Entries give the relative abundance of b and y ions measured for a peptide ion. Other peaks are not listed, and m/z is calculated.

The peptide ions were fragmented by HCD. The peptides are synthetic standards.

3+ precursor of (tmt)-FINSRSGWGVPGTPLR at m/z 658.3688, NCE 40
175.119	100	y1
288.203	2	y2
320.692	6	y6++
377.239	18	b1
385.256	15	y3
424.253	6	b5++
486.303	6	y4
490.323	14	b2
496.280	1	b7++
543.325	18	y5
589.319	2	b8++
604.366	17	b3
617.830	28	b9++
640.378	73	y6
641.854	2	y12++
667.364	24	b10++
685.370	3	y13++
691.398	10	b4
715.891	3	b11++
739.446	13	y7
744.401	13	b12++
794.925	10	b13++
796.468	22	y8
798.934	6	y15++
843.452	2	b14++
899.994	8	b15++
982.547	6	y9
1039.568	10	y10
1126.600	15	y11
1234.653	4	b9
1333.721	6	b10

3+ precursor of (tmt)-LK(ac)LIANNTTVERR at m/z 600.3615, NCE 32
166.114	100	y2++
175.119	39	y1
257.184	14	b2++
313.726	10	b3++
331.220	12	y2
343.254	12	b1
370.268	10	b4++
381.217	5	y6++
405.786	6	b5++
438.238	11	y7++
460.263	5	y3
495.260	7	y8++
513.360	27	b2
519.829	7	b7++
530.778	9	y9++
559.331	7	y4
570.353	6	b8++
587.320	8	y10++
626.444	57	b3
643.862	14	y11++
660.379	12	y5
728.915	21	y12++
739.528	39	b4
761.426	9	y6
810.565	20	b5
812.983	35	b12++
924.608	12	b6
1468.857	15	b11

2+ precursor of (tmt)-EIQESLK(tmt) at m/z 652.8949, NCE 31
359.213	100	b1
376.276	67	y1
472.297	71	b2
489.360	22	y2
576.392	71	y3
600.355	42	b3
705.434	50	y4
729.398	55	b4
816.430	38	b5
833.493	78	y5
929.514	37	b6
946.577	82	y6

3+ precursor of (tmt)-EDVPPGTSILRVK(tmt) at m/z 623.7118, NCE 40
316.226	2	y3++
359.213	13	b1
372.768	2	y4++
376.276	42	y1
474.240	100	b2
475.344	20	y2
523.350	4	y7++
573.308	70	b3
600.387	30	y9++
648.914	83	y10++
670.361	9	b4
697.896	5	b11++
698.448	14	y11++
747.430	4	b12++
755.961	4	y12++
824.435	5	b6
944.645	3	y6
1012.515	7	b8
1045.693	3	y7
1102.715	6	y8
1199.767	30	y9
1296.820	24	y10

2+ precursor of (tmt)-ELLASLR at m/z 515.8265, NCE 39
175.119	100	y1
288.203	7	y2
359.213	39	b1
375.235	5	y3
446.272	10	y4
472.297	39	b2
559.356	12	y5
585.381	42	b3
656.418	44	b4
672.440	26	y6
743.450	42	b5

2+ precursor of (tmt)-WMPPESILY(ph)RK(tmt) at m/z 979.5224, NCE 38
376.276	17	y1
416.250	100	b1
532.377	3	y2
544.807	2	y6++
547.290	87	b2
644.343	2	b3
657.855	8	y8++
706.381	27	y9++
771.901	6	y10++
775.406	3	y3
791.888	2	b10++
870.438	3	b5
888.491	4	y4
957.470	4	b6
1001.575	1	y5
1070.554	2	b7
1088.607	8	y6
1183.638	2	b8
1217.649	3	y7
1411.755	21	y9
1542.795	3	y10

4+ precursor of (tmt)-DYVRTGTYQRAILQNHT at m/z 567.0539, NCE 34
120.066	5	y1
257.124	10	y2
345.197	16	b1
371.167	2	y3
382.219	9	b4++
432.742	1	b5++
490.595	10	b10+++
508.260	14	b2
511.777	7	b7++
514.274	4	b11+++
540.799	1	y9++
551.969	11	b12+++
586.652	1	y15+++
589.663	15	b13+++
593.309	9	b8++
607.329	6	b3
612.310	3	y5
622.331	1	y10++
632.349	37	b14+++
641.006	3	y16+++
657.338	4	b9++
670.364	100	b15+++
701.365	3	y12++
716.050	2	b16+++
751.889	2	y13++
883.991	1	b13++
948.020	1	b14++
1005.042	1	b15++

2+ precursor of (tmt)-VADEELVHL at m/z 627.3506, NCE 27
269.161	100	y2
329.239	3	b1
368.229	10	y3
400.276	1	b2
481.313	3	y4
515.303	10	b3
561.803	69	b8++
610.356	1	y5
644.345	6	b4
739.398	4	y6
773.388	21	b5
886.472	40	b6
925.463	1	y8
985.540	78	b7